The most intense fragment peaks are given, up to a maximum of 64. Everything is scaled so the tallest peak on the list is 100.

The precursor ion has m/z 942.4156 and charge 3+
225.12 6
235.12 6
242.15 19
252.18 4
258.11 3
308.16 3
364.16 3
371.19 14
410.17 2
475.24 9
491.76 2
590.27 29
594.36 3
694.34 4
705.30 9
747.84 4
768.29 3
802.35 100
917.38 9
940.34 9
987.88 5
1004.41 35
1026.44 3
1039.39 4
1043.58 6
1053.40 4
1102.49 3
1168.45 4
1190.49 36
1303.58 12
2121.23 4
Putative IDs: {"LQEVPHEGPM[Oxidation]C[Carbamidomethyl]DLLWSDPDDRGGW": "probable"}
PTMs: oxidation on M10 and carbamidomethylation on C11 | Molecular formula: C122H177N33O41S2 | Calculated mass: 2824.2221 Da | Error: +1.0 ppm
Peak annotations:
ion	m/z
y4+	475.24
y5+ +D	590.27
y6+ +D	705.30
y7+ +P	802.35
y8+ +D	917.38
y9+ +S	1004.41
y10+ +W	1190.49
y11+ +L	1303.58
b2+ +LQ	242.15
b3+ +E	371.19
b2-NH3+	225.12
int(PH)	235.12
int(QE)	258.11
int(PHE)	364.16

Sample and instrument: Source organism: Homo sapiens. The study compares the global phosphoproteomes of two patient-matched colon cancer cell lines, SW480 (primary tumour) and SW620 (lymph node metastasis), to find constitutive signalling changes linked to metastasis. Three replicate samples (A, B, C) were fractionated and enriched for phosphopeptides by IMAC or TiO2, with non-enriched peptide runs also acquired. Conditions of this sample: material: cultured colon cancer cells; method: Q Exactive LC-MS/MS. Ions fragmented via HCD.